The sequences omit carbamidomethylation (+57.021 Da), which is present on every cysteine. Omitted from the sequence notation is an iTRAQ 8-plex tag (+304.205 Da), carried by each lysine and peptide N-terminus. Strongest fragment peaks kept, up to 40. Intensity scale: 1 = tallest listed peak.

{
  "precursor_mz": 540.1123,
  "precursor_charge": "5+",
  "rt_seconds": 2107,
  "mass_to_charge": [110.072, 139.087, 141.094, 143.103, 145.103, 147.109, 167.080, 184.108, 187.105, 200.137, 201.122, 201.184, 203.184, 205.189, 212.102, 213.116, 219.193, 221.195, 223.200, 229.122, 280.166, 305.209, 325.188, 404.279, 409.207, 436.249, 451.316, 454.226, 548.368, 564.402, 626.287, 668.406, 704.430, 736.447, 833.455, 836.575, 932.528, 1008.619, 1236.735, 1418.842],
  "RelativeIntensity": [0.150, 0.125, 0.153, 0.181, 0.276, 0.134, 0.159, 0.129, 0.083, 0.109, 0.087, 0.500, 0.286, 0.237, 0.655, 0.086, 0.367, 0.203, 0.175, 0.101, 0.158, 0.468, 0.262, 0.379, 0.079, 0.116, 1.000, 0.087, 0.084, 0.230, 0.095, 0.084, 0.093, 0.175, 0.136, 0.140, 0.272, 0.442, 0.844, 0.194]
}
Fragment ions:
451.316: y1
564.402: y2
736.447: y4
404.279: b1
836.575: b2
1008.619: b4
1236.735: b6
668.406: b7^2+
1418.842: b8-H2O
325.188: internal PNL
454.226: internal PNLE
305.209: tag ion
Matches: {"VKGDLDVTAPNLEGDLK": "almost certain"}
Modifications: only the fixed ones
Molecular formula: C98[13C]21H202N29[15N]3O37
Mass error: -10.1 ppm
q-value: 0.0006
Species: Felis catus
Measured neutral mass: 2695.525 Da

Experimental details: Sample origin: Felis catus. Sample details: time: 7 days post-infection. Protein digestion was performed with trypsin. Note that the instrument was TripleTOF 5600.